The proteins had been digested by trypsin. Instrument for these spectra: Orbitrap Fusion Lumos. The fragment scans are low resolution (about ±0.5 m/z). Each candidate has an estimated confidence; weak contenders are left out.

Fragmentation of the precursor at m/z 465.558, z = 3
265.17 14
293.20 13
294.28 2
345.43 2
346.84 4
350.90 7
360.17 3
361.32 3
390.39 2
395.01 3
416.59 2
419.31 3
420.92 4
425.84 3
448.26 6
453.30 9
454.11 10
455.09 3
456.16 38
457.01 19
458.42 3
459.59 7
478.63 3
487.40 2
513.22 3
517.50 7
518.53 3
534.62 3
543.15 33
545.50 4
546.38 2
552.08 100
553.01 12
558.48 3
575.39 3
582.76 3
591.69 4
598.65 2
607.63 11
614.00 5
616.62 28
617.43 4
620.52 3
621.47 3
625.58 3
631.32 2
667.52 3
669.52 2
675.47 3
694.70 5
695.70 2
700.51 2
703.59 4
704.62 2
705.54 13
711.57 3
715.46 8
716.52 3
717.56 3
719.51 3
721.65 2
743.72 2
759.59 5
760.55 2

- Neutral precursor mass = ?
  Take the m/z, subtract 1.00728, multiply what remains by 3, and you get 1393.652 Da.

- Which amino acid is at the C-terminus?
  Residue: lysine (K).

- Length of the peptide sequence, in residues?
  The peptide is 12 residues long.

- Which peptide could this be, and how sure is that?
  1) YEFDHSVGDVVK | firm, 99%

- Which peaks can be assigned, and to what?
  345.43 = y3; 517.50 = y5; 703.59 = y7; 552.08 = y10^2; 293.20 = b2; 543.15 = y10-18^2; 607.63 = y11-18^2; 265.17 = a2; 616.62 = y6 or y11^2; 518.53 = y5+i; 704.62 = y7+i